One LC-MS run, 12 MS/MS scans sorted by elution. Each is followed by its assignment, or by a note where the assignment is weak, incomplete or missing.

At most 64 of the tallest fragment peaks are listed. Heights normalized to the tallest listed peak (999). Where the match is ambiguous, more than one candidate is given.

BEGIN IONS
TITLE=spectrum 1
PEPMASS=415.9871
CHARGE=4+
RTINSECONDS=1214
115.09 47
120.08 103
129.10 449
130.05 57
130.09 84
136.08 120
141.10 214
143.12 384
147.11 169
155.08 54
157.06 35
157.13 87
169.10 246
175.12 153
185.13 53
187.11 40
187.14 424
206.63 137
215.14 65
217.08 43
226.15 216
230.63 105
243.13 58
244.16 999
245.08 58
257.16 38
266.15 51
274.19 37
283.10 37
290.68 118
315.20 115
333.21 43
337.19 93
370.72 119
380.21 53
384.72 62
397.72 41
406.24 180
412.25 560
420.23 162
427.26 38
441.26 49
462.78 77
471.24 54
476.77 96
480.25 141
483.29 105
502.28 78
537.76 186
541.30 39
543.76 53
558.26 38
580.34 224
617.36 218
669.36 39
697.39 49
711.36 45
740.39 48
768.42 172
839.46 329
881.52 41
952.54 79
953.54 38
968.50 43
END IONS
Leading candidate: no reliable match

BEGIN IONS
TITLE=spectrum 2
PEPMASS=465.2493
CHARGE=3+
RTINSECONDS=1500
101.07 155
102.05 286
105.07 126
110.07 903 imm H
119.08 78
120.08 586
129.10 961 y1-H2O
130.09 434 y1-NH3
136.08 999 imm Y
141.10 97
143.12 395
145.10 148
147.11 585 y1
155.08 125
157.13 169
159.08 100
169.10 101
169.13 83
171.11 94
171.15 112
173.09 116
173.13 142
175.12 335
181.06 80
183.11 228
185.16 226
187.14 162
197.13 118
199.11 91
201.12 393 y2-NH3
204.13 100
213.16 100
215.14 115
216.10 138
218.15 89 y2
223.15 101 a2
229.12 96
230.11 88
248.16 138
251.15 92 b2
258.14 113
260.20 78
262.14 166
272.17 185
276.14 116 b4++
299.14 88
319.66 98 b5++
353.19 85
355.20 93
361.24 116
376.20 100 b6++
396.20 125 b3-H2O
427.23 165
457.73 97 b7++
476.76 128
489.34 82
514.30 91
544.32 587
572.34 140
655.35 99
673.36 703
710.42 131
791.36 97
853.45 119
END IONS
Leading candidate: HIYHSLYM(+15.99)LAK selected as M+2
Probability correct: 80%

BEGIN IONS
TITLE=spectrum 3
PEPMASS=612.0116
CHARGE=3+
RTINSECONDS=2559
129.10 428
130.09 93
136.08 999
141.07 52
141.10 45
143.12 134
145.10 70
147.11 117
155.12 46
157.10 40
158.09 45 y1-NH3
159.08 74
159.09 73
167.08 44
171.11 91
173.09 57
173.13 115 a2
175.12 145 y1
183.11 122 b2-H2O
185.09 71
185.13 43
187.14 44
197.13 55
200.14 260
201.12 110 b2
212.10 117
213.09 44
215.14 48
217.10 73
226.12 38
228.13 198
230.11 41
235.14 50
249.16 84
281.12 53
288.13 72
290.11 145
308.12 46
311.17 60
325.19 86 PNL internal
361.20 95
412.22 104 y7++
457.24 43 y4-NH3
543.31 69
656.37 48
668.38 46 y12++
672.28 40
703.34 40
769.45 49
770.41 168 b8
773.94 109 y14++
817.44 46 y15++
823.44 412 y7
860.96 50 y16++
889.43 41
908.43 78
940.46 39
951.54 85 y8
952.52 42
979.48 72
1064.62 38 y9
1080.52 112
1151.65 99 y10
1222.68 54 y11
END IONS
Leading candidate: ISSPNLASLKPVH(+15.99)EGIR
Probability correct: 60%
Other possibilities: ISSPNLASLKP(+15.99)VHEGIR (15%)
Localization is not certain.

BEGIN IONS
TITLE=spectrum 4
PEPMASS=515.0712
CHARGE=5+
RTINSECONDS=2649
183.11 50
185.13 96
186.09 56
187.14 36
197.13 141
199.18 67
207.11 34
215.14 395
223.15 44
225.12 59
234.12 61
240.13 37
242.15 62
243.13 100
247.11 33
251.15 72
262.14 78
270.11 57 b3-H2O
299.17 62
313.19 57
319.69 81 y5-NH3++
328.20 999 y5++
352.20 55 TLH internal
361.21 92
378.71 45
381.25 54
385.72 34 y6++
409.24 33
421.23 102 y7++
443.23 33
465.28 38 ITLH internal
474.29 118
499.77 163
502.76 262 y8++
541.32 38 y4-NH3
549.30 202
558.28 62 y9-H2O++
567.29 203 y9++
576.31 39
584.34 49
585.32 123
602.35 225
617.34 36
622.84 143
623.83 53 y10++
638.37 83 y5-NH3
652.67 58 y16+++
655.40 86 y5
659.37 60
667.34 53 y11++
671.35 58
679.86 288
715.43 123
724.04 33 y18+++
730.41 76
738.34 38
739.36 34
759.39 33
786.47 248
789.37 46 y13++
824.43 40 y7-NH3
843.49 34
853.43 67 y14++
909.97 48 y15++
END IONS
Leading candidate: GTEITLHLKEDSLEYADPNRLR selected as M+1
Probability correct: 99%

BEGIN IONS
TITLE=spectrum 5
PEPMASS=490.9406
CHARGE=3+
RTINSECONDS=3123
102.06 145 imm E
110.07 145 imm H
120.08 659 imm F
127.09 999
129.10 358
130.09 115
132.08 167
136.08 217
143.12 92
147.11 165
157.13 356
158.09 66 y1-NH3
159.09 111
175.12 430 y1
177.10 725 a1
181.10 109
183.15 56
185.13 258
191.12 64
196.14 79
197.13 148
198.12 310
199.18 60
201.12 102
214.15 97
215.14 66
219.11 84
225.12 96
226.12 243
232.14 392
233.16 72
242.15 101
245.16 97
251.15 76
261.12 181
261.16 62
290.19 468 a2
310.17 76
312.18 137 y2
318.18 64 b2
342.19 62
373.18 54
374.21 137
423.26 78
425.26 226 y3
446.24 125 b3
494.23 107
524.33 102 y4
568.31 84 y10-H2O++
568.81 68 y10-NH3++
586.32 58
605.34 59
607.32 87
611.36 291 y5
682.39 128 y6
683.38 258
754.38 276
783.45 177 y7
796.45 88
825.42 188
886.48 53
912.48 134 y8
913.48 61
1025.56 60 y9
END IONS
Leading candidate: (+57.02)-FIQLETASVLHR
Probability correct: 65%

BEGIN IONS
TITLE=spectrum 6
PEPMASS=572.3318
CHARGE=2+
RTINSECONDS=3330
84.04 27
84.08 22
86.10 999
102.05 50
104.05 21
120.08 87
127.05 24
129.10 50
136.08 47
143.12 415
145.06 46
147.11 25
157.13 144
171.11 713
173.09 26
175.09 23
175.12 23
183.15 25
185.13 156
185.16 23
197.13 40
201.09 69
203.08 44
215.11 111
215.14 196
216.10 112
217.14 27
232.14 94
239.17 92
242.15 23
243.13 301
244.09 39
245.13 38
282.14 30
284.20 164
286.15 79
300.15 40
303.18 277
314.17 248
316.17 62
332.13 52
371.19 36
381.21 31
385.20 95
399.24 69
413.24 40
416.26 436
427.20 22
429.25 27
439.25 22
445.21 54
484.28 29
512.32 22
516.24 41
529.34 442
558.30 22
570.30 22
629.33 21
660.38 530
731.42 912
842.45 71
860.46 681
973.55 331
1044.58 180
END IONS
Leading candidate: no peptide assigned

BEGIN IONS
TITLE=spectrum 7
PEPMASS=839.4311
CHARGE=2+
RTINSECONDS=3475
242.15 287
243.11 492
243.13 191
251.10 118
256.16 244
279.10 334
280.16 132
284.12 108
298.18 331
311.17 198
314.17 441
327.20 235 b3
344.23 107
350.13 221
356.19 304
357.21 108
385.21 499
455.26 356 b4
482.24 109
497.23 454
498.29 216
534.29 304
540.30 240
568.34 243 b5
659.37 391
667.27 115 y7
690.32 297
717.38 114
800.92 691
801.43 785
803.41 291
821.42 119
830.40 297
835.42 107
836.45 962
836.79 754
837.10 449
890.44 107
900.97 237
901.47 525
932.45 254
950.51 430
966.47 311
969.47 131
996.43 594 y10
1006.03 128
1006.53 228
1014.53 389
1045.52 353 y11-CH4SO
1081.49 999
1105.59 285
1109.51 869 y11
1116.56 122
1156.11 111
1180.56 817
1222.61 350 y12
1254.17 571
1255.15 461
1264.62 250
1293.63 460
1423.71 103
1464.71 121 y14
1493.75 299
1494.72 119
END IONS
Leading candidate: VINQILSEIDGM(+15.99)GSGK selected as M+1
Probability correct: 85%

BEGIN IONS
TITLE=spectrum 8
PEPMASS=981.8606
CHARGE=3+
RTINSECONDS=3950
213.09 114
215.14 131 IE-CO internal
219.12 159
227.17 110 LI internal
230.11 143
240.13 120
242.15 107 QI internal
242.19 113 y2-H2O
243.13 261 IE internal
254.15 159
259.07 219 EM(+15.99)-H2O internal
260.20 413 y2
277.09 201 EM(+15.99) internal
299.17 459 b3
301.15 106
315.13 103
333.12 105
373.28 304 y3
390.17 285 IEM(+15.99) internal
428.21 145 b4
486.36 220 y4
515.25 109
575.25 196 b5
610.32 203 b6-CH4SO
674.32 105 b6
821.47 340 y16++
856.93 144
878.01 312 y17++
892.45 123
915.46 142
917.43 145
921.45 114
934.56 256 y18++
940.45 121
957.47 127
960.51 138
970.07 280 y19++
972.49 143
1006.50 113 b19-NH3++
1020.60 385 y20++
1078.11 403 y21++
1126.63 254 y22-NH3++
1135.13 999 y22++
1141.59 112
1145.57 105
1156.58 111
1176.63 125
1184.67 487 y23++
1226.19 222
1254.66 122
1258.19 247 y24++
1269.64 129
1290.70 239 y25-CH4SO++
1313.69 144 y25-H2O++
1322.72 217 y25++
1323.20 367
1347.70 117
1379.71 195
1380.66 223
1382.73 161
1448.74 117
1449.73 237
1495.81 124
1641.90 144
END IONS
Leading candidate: GQIEM(+15.99)VNDTALIQAGDRVTASQAALLLK selected as M+1
Probability correct: 90%

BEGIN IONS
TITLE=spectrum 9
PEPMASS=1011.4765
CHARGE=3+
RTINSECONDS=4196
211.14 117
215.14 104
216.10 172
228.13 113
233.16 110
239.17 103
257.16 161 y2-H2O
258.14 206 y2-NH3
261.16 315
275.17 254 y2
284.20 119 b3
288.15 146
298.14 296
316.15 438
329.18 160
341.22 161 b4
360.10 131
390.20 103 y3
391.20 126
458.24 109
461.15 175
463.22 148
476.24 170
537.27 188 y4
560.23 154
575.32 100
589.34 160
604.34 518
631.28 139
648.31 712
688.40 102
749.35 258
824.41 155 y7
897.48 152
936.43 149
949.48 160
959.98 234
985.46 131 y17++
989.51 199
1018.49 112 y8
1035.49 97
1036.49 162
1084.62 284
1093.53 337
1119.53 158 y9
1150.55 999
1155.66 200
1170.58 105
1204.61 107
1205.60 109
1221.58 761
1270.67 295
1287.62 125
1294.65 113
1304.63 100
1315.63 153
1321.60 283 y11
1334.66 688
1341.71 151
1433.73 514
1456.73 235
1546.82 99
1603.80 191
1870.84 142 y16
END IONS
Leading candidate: GILGYTDEDVVSSDFISDTH(+57.02)SSIFDQK
Probability correct: 40%

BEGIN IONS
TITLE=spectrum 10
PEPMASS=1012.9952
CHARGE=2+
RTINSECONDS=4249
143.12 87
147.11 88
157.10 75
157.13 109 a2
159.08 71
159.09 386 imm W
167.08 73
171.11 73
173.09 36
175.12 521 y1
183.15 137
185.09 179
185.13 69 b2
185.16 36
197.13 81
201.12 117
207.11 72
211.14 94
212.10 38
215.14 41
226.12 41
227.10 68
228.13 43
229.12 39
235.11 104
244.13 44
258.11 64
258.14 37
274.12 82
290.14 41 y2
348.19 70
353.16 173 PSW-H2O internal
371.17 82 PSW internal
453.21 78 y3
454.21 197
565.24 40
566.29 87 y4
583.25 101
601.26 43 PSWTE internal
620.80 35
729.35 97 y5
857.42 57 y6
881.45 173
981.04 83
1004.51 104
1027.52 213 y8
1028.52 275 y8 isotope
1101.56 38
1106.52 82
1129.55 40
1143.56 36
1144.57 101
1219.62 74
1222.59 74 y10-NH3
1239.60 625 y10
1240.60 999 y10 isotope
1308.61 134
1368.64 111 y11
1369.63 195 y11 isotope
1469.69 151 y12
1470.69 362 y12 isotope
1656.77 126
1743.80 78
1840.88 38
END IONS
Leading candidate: ALPSWTEPDGLQYLYDR selected as M+1
Probability correct: 99%

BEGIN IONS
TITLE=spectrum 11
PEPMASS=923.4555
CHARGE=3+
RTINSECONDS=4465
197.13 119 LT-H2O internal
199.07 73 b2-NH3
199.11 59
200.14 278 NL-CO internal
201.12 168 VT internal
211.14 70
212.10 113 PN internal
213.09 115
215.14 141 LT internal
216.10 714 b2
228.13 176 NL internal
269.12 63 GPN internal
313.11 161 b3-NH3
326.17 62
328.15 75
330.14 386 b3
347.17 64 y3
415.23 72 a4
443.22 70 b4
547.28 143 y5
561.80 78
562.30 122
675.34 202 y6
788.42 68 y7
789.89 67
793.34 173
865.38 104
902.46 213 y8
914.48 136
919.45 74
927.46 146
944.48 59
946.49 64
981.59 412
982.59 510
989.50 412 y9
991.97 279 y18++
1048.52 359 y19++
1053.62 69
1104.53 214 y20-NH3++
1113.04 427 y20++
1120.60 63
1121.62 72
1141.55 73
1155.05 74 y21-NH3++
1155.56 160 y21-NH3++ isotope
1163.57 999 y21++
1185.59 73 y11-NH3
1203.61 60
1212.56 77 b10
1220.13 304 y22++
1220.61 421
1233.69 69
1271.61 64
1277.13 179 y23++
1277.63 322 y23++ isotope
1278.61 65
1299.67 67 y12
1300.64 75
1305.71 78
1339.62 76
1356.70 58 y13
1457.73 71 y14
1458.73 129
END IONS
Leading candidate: TNNLTELEQFVTGPNVSNIQSIGDR + a sodium ion in place of a proton (+21.982 Da) (site open)
Probability correct: 90%

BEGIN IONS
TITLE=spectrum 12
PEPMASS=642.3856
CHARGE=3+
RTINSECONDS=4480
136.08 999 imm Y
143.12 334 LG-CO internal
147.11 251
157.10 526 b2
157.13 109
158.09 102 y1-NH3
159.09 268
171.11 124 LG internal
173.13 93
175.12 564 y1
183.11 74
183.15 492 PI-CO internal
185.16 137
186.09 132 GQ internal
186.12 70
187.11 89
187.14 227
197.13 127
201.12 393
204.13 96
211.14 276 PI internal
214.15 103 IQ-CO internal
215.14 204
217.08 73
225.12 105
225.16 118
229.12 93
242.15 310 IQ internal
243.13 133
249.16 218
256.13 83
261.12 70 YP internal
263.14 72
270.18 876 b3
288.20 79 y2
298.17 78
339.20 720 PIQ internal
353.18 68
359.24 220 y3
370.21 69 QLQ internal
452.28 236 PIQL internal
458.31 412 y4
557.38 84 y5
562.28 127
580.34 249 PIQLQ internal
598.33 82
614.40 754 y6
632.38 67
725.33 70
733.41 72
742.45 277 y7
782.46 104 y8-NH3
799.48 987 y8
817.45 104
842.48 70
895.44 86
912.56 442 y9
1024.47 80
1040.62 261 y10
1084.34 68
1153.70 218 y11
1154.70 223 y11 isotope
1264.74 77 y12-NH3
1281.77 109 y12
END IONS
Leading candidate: GVLYPIQLQLGQGVVALR selected as M+1
Probability correct: 99%

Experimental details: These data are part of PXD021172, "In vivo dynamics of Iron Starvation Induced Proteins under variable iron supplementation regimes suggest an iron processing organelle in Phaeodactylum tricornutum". Derived from Phaeodactylum tricornutum. The digest was prepared with trypsin. Instrument of acquisition: Q Exactive Plus.